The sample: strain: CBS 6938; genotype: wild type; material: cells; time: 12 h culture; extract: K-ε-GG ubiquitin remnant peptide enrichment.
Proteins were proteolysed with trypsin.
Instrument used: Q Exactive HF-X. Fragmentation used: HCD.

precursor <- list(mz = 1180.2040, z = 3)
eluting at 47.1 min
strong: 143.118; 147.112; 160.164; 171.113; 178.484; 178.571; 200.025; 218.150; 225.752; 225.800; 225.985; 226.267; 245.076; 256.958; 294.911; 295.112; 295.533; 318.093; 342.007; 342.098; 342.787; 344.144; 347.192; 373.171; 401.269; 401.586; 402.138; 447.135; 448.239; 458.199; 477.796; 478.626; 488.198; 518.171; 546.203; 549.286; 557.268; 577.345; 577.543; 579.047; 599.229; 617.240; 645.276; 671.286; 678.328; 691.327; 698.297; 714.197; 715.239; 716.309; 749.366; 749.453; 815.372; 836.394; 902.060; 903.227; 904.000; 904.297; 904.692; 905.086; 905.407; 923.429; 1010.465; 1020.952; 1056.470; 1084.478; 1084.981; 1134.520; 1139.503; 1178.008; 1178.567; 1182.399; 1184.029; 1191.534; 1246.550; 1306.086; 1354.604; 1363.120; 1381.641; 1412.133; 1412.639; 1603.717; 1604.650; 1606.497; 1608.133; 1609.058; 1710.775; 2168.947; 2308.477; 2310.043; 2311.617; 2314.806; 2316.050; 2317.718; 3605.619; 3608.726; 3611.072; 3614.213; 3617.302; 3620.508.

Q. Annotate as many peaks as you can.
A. 147.112: y1 +K; 218.150: y2 +A; 347.192: y3 +E; 448.239: y4 +T; 549.286: y5 +T; 678.328: y6 +E; 749.366: y7 +A; 836.394: y8 +S; 923.429: y9 +S; 1010.465: y10 +S; 1139.503: y11 +E; 1381.641: y12 +K[GG]; 691.327: y12²⁺; 1084.478: y20²⁺; 1412.133: y26²⁺; 171.113: b2 +VA; 373.171: b4 +SD; 488.198: b5 +D; 617.240: b6 +E; 716.309: b7 +V; 815.372: b8 +V; 1246.550: y23-NH3²⁺; 599.229: b6-H2O; 698.297: b7-H2O; 1354.604: b13-NH3; 1191.534: b22-H2O²⁺; 143.118: a2; 318.093: int SDD; 344.144: int DEV; 447.135: int SDDE; 458.199: int NTQN; 1084.981: y20²⁺ isotope; 1412.639: y26²⁺ isotope

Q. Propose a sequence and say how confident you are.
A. VASDDEVVNTQNVGASDQDNVK[GG]ESSSAETTEAK
Reliability: 99%

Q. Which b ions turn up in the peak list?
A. b2, b4, b5, b6, b7 and b8.

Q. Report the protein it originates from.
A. Uncharacterized protein CLU1/cluA/TIF31 involved in mitochondrial morphology/distribution, also found associated with eIF-3 (A0A0F7SHE6), residues 9 to 41.

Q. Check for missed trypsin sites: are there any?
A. Missed cleavages: none.